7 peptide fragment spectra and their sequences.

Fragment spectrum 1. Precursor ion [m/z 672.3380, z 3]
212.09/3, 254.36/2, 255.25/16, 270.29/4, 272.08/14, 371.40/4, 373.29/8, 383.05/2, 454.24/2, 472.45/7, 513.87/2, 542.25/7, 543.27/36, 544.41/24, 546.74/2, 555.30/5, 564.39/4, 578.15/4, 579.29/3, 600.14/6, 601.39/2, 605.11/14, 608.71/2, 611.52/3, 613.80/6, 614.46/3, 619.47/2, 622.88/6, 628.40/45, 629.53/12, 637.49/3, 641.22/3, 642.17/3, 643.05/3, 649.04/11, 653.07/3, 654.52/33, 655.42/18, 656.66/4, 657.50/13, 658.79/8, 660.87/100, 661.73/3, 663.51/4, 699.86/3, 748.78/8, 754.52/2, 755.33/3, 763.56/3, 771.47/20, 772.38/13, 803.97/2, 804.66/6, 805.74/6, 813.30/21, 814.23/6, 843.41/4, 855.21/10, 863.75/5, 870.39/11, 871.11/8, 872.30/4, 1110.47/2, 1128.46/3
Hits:
#1 QFDERPSPSTVNGQTVPR	secure
Modified residues: none
Bond coverage: 7 of 17
Taxon: Serendipita vermifera
Fragment matches:
212.09/3 "?", 254.36/2 "?", 255.25/16 "y2-NH3", 270.29/4 "?", 272.08/14 "y2", 371.40/4 "y3", 373.29/8 "?", 383.05/2 "?", 454.24/2 "y4-H2O", 472.45/7 "y4", 513.87/2 "?", 542.25/7 "?", 543.27/36 "?", 544.41/24 "?", 546.74/2 "?", 555.30/5 "?", 564.39/4 "?", 578.15/4 "?", 579.29/3 "?", 600.14/6 "?", 601.39/2 "?", 605.11/14 "?", 608.71/2 "?", 611.52/3 "?", 613.80/6 "?", 614.46/3 "?", 619.47/2 "?", 622.88/6 "b11^2", 628.40/45 "?", 629.53/12 "?", 637.49/3 "?", 641.22/3 "?", 642.17/3 "?", 643.05/3 "?", 649.04/11 "?", 653.07/3 "?", 654.52/33 "?", 655.42/18 "?", 656.66/4 "?", 657.50/13 "y6", 658.79/8 "?", 660.87/100 "?", 661.73/3 "?", 663.51/4 "?", 699.86/3 "?", 748.78/8 "y14^2", 754.52/2 "?", 755.33/3 "b6-H2O", 763.56/3 "?", 771.47/20 "y7", 772.38/13 "?", 803.97/2 "?", 804.66/6 "?", 805.74/6 "?", 813.30/21 "y15^2", 814.23/6 "?", 843.41/4 "b7-NH3", 855.21/10 "?", 863.75/5 "?", 870.39/11 "y8 or y16^2", 871.11/8 "?", 872.30/4 "?", 1110.47/2 "?", 1128.46/3 "?"

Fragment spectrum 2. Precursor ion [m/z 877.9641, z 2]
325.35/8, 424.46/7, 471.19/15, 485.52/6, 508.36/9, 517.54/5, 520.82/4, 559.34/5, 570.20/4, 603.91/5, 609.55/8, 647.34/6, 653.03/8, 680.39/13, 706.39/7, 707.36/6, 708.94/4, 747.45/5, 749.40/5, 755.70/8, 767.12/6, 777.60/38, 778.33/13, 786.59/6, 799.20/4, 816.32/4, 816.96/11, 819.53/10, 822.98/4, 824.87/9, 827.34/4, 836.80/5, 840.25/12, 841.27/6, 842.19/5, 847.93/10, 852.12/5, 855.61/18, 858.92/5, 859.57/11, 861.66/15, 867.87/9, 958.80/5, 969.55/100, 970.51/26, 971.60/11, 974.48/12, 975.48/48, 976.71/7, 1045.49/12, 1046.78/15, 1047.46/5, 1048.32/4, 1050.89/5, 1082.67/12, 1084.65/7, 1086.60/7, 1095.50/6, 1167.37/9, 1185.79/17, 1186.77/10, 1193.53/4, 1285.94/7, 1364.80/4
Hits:
#1 [+42.0106]-AEIDVTDPQVAADLKK	probable
Modified residues: acetylation on the N-terminus
Bond coverage: 4 of 15
Taxon: Serendipita vermifera
Fragment matches:
325.35/8 "?", 424.46/7 "?", 471.19/15 "b4", 485.52/6 "?", 508.36/9 "?", 517.54/5 "?", 520.82/4 "?", 559.34/5 "?", 570.20/4 "b5", 603.91/5 "?", 609.55/8 "?", 647.34/6 "?", 653.03/8 "?", 680.39/13 "?", 706.39/7 "?", 707.36/6 "?", 708.94/4 "?", 747.45/5 "?", 749.40/5 "?", 755.70/8 "?", 767.12/6 "?", 777.60/38 "?", 778.33/13 "?", 786.59/6 "?", 799.20/4 "?", 816.32/4 "?", 816.96/11 "?", 819.53/10 "?", 822.98/4 "?", 824.87/9 "?", 827.34/4 "?", 836.80/5 "?", 840.25/12 "?", 841.27/6 "?", 842.19/5 "?", 847.93/10 "?", 852.12/5 "?", 855.61/18 "?", 858.92/5 "?", 859.57/11 "?", 861.66/15 "?", 867.87/9 "?", 958.80/5 "?", 969.55/100 "y9", 970.51/26 "y9 M+1", 971.60/11 "?", 974.48/12 "?", 975.48/48 "?", 976.71/7 "?", 1045.49/12 "?", 1046.78/15 "?", 1047.46/5 "?", 1048.32/4 "?", 1050.89/5 "?", 1082.67/12 "?", 1084.65/7 "y10", 1086.60/7 "?", 1095.50/6 "?", 1167.37/9 "?", 1185.79/17 "y11", 1186.77/10 "y11 M+1", 1193.53/4 "?", 1285.94/7 "?", 1364.80/4 "?"

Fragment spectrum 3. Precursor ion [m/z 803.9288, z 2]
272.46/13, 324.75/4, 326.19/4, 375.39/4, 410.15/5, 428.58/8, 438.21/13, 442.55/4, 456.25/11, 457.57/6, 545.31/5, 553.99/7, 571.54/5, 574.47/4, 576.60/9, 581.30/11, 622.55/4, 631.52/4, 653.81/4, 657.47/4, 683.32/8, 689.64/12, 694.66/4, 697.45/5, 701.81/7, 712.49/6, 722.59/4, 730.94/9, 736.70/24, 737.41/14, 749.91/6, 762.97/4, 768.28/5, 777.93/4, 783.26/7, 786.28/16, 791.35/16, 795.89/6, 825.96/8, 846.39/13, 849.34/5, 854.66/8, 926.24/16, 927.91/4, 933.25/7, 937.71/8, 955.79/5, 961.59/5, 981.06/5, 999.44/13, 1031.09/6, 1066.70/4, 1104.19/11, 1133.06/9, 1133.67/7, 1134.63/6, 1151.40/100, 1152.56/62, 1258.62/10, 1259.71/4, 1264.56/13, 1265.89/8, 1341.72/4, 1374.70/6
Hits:
#1 APSSLPEAAASYITTK	probable
Modified residues: none
Bond coverage: 6 of 15
Taxon: Serendipita vermifera
Fragment matches:
272.46/13 "?", 324.75/4 "?", 326.19/4 "?", 375.39/4 "?", 410.15/5 "?", 428.58/8 "?", 438.21/13 "b5-H2O", 442.55/4 "?", 456.25/11 "b5", 457.57/6 "?", 545.31/5 "?", 553.99/7 "?", 571.54/5 "?", 574.47/4 "?", 576.60/9 "y11^2", 581.30/11 "?", 622.55/4 "?", 631.52/4 "?", 653.81/4 "?", 657.47/4 "?", 683.32/8 "?", 689.64/12 "?", 694.66/4 "?", 697.45/5 "?", 701.81/7 "?", 712.49/6 "y6", 722.59/4 "?", 730.94/9 "?", 736.70/24 "?", 737.41/14 "?", 749.91/6 "?", 762.97/4 "?", 768.28/5 "?", 777.93/4 "?", 783.26/7 "y7", 786.28/16 "?", 791.35/16 "?", 795.89/6 "?", 825.96/8 "?", 846.39/13 "?", 849.34/5 "?", 854.66/8 "y8", 926.24/16 "?", 927.91/4 "?", 933.25/7 "?", 937.71/8 "?", 955.79/5 "?", 961.59/5 "?", 981.06/5 "?", 999.44/13 "?", 1031.09/6 "?", 1066.70/4 "?", 1104.19/11 "?", 1133.06/9 "?", 1133.67/7 "y11-H2O", 1134.63/6 "?", 1151.40/100 "y11", 1152.56/62 "y11 M+1", 1258.62/10 "b13", 1259.71/4 "b13 M+1", 1264.56/13 "y12", 1265.89/8 "?", 1341.72/4 "b14-H2O", 1374.70/6 "?"

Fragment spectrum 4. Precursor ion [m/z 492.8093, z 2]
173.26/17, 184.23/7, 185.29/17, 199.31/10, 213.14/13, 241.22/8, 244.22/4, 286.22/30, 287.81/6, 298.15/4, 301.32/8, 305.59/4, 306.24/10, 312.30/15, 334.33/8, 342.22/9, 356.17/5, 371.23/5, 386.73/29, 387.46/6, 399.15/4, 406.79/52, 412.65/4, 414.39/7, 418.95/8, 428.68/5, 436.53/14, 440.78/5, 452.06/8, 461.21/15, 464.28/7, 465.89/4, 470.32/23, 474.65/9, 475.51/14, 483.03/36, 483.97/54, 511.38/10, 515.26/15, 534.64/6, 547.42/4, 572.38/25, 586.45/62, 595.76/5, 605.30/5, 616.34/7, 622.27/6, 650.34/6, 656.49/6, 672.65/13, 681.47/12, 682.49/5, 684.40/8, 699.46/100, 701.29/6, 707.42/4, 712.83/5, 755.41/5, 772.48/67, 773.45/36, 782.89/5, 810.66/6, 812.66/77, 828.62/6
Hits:
#1 TAIIATIGPK	secure
Modified residues: none
Bond coverage: 7 of 9
Taxon: Serendipita vermifera
Fragment matches:
173.26/17 "b2", 184.23/7 "?", 185.29/17 "?", 199.31/10 "?", 213.14/13 "?", 241.22/8 "?", 244.22/4 "y2", 286.22/30 "b3", 287.81/6 "?", 298.15/4 "?", 301.32/8 "y3", 305.59/4 "?", 306.24/10 "?", 312.30/15 "?", 334.33/8 "?", 342.22/9 "?", 356.17/5 "?", 371.23/5 "a4", 386.73/29 "?", 387.46/6 "?", 399.15/4 "b4", 406.79/52 "y8^2", 412.65/4 "?", 414.39/7 "y4", 418.95/8 "?", 428.68/5 "?", 436.53/14 "?", 440.78/5 "?", 452.06/8 "?", 461.21/15 "?", 464.28/7 "?", 465.89/4 "?", 470.32/23 "b5", 474.65/9 "?", 475.51/14 "?", 483.03/36 "?", 483.97/54 "p-H2O^2", 511.38/10 "?", 515.26/15 "y5", 534.64/6 "?", 547.42/4 "?", 572.38/25 "?", 586.45/62 "y6", 595.76/5 "?", 605.30/5 "?", 616.34/7 "?", 622.27/6 "?", 650.34/6 "?", 656.49/6 "a7", 672.65/13 "?", 681.47/12 "y7-H2O", 682.49/5 "?", 684.40/8 "b7", 699.46/100 "y7", 701.29/6 "?", 707.42/4 "?", 712.83/5 "?", 755.41/5 "?", 772.48/67 "?", 773.45/36 "?", 782.89/5 "?", 810.66/6 "?", 812.66/77 "y8", 828.62/6 "?"

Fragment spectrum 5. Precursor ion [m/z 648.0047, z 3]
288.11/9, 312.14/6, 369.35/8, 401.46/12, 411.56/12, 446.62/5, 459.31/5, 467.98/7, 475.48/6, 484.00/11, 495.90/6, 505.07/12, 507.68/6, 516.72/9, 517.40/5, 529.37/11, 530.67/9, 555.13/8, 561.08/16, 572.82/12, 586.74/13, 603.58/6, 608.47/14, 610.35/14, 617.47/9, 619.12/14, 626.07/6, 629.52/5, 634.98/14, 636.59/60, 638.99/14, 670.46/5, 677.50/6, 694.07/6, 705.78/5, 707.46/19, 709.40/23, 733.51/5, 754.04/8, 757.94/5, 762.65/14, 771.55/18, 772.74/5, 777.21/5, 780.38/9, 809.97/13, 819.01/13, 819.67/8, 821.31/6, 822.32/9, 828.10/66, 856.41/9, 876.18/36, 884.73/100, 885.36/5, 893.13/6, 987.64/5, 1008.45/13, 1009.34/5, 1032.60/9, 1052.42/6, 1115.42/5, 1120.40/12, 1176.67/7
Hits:
#1 TLEHEVIADYNQQLLR	secure
Modified residues: none
Bond coverage: 9 of 15
Taxon: Serendipita vermifera
Fragment matches:
288.11/9 "y2", 312.14/6 "?", 369.35/8 "?", 401.46/12 "y3", 411.56/12 "?", 446.62/5 "?", 459.31/5 "?", 467.98/7 "y7^2", 475.48/6 "?", 484.00/11 "?", 495.90/6 "b9-H2O^2", 505.07/12 "b9^2", 507.68/6 "?", 516.72/9 "?", 517.40/5 "?", 529.37/11 "y4", 530.67/9 "?", 555.13/8 "?", 561.08/16 "y9^2", 572.82/12 "?", 586.74/13 "b10^2", 603.58/6 "?", 608.47/14 "y10-H2O^2 or y15-H2O^3", 610.35/14 "b5", 617.47/9 "y10^2", 619.12/14 "?", 626.07/6 "?", 629.52/5 "?", 634.98/14 "?", 636.59/60 "?", 638.99/14 "?", 670.46/5 "?", 677.50/6 "?", 694.07/6 "?", 705.78/5 "?", 707.46/19 "b12^2", 709.40/23 "b6", 733.51/5 "?", 754.04/8 "?", 757.94/5 "?", 762.65/14 "b13-H2O^2", 771.55/18 "y6 or b13^2", 772.74/5 "?", 777.21/5 "?", 780.38/9 "?", 809.97/13 "?", 819.01/13 "b14-H2O^2", 819.67/8 "?", 821.31/6 "?", 822.32/9 "b7", 828.10/66 "b14^2", 856.41/9 "?", 876.18/36 "?", 884.73/100 "b15^2", 885.36/5 "?", 893.13/6 "?", 987.64/5 "?", 1008.45/13 "b9", 1009.34/5 "b9 M+1", 1032.60/9 "y8-NH3", 1052.42/6 "?", 1115.42/5 "?", 1120.40/12 "?", 1176.67/7 "?"

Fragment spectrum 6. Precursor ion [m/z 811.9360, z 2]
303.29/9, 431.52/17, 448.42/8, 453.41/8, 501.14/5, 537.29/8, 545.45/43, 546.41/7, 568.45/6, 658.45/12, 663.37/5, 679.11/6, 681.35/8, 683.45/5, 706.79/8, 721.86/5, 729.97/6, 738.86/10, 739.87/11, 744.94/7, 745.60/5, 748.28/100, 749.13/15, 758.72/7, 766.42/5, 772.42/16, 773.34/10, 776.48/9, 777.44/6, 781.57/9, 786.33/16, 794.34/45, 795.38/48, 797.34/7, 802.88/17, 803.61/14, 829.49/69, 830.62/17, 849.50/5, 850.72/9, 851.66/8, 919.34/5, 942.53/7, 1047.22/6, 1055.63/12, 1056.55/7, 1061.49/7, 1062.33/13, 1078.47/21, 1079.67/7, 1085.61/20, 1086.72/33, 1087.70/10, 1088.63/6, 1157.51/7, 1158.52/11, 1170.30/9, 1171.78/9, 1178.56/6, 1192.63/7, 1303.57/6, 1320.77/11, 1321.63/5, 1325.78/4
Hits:
#1 GAPQVDLLGNLNQQR	secure
Modified residues: none
Bond coverage: 10 of 14
Taxon: Serendipita vermifera
Fragment matches:
303.29/9 "y2", 431.52/17 "?", 448.42/8 "?", 453.41/8 "b5", 501.14/5 "?", 537.29/8 "?", 545.45/43 "y4", 546.41/7 "y4 M+1", 568.45/6 "b6", 658.45/12 "y5", 663.37/5 "b7-H2O", 679.11/6 "?", 681.35/8 "b7", 683.45/5 "?", 706.79/8 "?", 721.86/5 "?", 729.97/6 "?", 738.86/10 "?", 739.87/11 "?", 744.94/7 "?", 745.60/5 "?", 748.28/100 "y13^2", 749.13/15 "?", 758.72/7 "?", 766.42/5 "a8", 772.42/16 "y6", 773.34/10 "y6 M+1", 776.48/9 "b8-H2O", 777.44/6 "?", 781.57/9 "?", 786.33/16 "?", 794.34/45 "b8", 795.38/48 "?", 797.34/7 "?", 802.88/17 "p-H2O^2", 803.61/14 "?", 829.49/69 "y7", 830.62/17 "y7 M+1", 849.50/5 "?", 850.72/9 "?", 851.66/8 "?", 919.34/5 "?", 942.53/7 "y8", 1047.22/6 "?", 1055.63/12 "y9", 1056.55/7 "y9 M+1", 1061.49/7 "?", 1062.33/13 "?", 1078.47/21 "?", 1079.67/7 "?", 1085.61/20 "?", 1086.72/33 "?", 1087.70/10 "?", 1088.63/6 "?", 1157.51/7 "?", 1158.52/11 "?", 1170.30/9 "?", 1171.78/9 "?", 1178.56/6 "?", 1192.63/7 "b12", 1303.57/6 "?", 1320.77/11 "b13", 1321.63/5 "b13 M+1", 1325.78/4 "?"

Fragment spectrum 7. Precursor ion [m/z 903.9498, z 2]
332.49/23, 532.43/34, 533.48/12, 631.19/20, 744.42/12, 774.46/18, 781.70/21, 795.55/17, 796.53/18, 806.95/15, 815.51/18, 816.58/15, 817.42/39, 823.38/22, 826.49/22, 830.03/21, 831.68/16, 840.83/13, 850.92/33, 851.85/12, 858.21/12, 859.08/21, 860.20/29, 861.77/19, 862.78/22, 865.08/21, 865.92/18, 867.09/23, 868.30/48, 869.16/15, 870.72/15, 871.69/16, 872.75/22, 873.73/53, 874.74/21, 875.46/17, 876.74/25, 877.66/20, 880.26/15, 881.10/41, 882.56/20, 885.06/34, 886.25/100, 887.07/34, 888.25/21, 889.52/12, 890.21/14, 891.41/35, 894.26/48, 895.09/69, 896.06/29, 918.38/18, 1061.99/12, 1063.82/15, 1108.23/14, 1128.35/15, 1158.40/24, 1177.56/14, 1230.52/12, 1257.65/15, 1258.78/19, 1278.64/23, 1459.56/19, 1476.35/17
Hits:
#1 VWNETDGSTSVVTVGQK	probable
Modified residues: none
Bond coverage: 5 of 16
Taxon: Serendipita vermifera
Fragment matches:
332.49/23 "?", 532.43/34 "y5", 533.48/12 "y5 M+1", 631.19/20 "?", 744.42/12 "?", 774.46/18 "a7", 781.70/21 "?", 795.55/17 "?", 796.53/18 "?", 806.95/15 "?", 815.51/18 "?", 816.58/15 "?", 817.42/39 "y8", 823.38/22 "?", 826.49/22 "?", 830.03/21 "?", 831.68/16 "?", 840.83/13 "?", 850.92/33 "?", 851.85/12 "?", 858.21/12 "?", 859.08/21 "?", 860.20/29 "?", 861.77/19 "?", 862.78/22 "?", 865.08/21 "?", 865.92/18 "?", 867.09/23 "?", 868.30/48 "?", 869.16/15 "?", 870.72/15 "?", 871.69/16 "?", 872.75/22 "?", 873.73/53 "?", 874.74/21 "?", 875.46/17 "?", 876.74/25 "?", 877.66/20 "?", 880.26/15 "?", 881.10/41 "?", 882.56/20 "?", 885.06/34 "?", 886.25/100 "?", 887.07/34 "?", 888.25/21 "?", 889.52/12 "b8", 890.21/14 "?", 891.41/35 "?", 894.26/48 "?", 895.09/69 "p-H2O^2", 896.06/29 "?", 918.38/18 "y9", 1061.99/12 "?", 1063.82/15 "?", 1108.23/14 "?", 1128.35/15 "?", 1158.40/24 "b11-H2O", 1177.56/14 "y12", 1230.52/12 "?", 1257.65/15 "b12-H2O", 1258.78/19 "?", 1278.64/23 "y13", 1459.56/19 "?", 1476.35/17 "?"

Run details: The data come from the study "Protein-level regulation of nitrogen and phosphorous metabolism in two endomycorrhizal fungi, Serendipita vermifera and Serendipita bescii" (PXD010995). The sample derives from Serendipita vermifera MAFF 305830. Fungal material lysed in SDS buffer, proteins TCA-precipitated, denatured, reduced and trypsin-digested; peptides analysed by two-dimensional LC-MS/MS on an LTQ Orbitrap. The protein sample was treated with trypsin for digestion. Fragment m/z values are accurate only to about 0.5.